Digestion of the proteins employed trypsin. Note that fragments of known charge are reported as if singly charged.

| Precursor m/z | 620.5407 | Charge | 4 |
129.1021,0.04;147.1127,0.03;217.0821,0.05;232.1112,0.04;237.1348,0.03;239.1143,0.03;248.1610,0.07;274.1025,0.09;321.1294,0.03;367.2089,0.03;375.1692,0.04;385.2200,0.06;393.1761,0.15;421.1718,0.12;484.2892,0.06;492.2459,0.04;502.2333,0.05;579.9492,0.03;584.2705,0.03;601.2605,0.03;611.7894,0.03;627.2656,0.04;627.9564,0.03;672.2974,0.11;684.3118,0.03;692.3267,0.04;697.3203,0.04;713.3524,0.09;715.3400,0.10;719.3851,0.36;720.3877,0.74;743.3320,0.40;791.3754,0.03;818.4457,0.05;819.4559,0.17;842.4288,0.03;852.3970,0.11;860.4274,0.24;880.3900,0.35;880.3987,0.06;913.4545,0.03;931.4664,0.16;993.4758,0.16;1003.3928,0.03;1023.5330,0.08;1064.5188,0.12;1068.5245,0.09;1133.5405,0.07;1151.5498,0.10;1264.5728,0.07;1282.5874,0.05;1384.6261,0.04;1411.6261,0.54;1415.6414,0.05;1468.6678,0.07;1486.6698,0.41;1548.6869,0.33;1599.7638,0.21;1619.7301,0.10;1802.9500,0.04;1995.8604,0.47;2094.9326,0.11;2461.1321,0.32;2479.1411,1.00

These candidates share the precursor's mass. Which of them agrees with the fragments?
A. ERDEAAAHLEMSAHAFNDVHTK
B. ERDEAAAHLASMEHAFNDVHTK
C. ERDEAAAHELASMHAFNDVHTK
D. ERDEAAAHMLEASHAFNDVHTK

B - ERDEAAAHLASMEHAFNDVHTK.

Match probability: 0.90
Other possibilities: REDEAAAHLASMEHAFNDVHTK (prob. 0.05)
Matched peaks, assuming the first: p = 2479.1411; b13 = 1411.6261; b18 = 1995.8604; y13 = 1486.6698; b7 = 743.3320; b8 = 880.3900; b14 = 1548.6869; y7 = 860.4274; y14 = 1599.7638; b9 = 993.4758; y8 = 931.4664; b10 = 1064.5188; a8 = 852.3970; b6 = 672.2974; b19 = 2094.9326; a7 = 715.3400; b11 = 1151.5498; b15 = 1619.7301; y6 = 713.3524; y9 = 1068.5245; b12-H2O = 1264.5728; y13-H2O = 1468.6678; y2 = 248.1610; b11-H2O = 1133.5405; y4 = 484.2892; y3 = 385.2200; y12 = 1415.6414; b12 = 1282.5874; y1-H2O = 129.1021; b13-H2O²⁺ = 697.3203; y8-H2O = 913.4545; y14-H2O²⁺ = 791.3754; y1 = 147.1127; b5 = 601.2605; HT internal = 239.1143; y3-H2O = 367.2089; VH internal = 237.1348